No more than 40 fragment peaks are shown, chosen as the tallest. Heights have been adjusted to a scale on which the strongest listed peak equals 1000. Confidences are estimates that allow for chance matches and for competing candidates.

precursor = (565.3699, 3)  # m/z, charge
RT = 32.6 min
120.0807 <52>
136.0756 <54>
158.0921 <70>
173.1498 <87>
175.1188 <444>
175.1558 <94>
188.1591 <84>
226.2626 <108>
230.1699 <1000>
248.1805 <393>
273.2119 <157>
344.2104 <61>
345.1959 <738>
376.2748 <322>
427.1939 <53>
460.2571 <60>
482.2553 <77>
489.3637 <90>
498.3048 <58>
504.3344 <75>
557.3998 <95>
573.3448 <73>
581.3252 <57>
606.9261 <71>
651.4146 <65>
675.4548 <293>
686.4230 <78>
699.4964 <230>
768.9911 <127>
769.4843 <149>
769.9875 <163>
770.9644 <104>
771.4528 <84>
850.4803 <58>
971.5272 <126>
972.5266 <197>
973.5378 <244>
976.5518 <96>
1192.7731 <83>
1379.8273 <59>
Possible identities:
  (+229.16)-N(+0.98)HVGK(+229.16)PLLK(+229.16) (confidence 0.99)
Precursor error: +1.2 ppm; Intensity explained: 46%; Backbone bonds with an ion: 6 of 8; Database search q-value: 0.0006; Observed mass: 1693.088 Da; Order taken from the database: G4-K5, P6-L7
Annotation:
230.1699 intact tag
345.1959 b1
376.2748 y1
482.2553 b2
489.3637 y2
498.3048 b5++
581.3252 b3
606.9261 y7++
651.4146 internal HVGK(+229.16)
675.4548 y8++
699.4964 y4

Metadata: The sample was sourced from Homo sapiens. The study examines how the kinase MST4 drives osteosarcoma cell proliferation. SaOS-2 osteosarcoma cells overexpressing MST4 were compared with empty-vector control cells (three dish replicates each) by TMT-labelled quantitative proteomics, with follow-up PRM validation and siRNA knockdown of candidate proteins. Sample conditions: strain: SaOS-2; material: osteosarcoma cells; tmt mix: MST4 overexpression and empty vector control, three replicates each. Proteolysis: trypsin. Acquisition details: instrument Orbitrap Fusion, fragmentation HCD.